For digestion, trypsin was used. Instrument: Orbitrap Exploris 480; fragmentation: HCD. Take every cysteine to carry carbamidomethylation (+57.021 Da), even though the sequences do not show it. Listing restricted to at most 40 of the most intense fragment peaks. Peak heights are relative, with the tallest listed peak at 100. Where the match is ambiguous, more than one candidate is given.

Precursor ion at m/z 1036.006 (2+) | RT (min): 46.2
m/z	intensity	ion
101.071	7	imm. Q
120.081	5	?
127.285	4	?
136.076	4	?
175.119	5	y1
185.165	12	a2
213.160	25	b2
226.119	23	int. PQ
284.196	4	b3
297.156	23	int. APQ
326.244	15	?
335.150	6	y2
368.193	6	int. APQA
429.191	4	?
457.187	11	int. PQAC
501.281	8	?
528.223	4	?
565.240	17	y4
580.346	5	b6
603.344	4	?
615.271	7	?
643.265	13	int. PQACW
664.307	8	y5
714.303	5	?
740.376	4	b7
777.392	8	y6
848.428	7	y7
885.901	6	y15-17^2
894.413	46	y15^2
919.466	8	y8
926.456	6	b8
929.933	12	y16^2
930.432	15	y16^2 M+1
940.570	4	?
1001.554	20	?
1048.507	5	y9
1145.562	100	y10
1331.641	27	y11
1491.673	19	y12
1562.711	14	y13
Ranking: {"LVAPQACWPEAALVTECR": "very strong"}
Theoretical neutral mass: 2070.0027 Da
Backbone bonds with an ion: 14 of 17
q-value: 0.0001
Neutral mass: 2069.997 Da
Residues whose order the peaks leave open: L1-V2, P4-Q5, T15-E16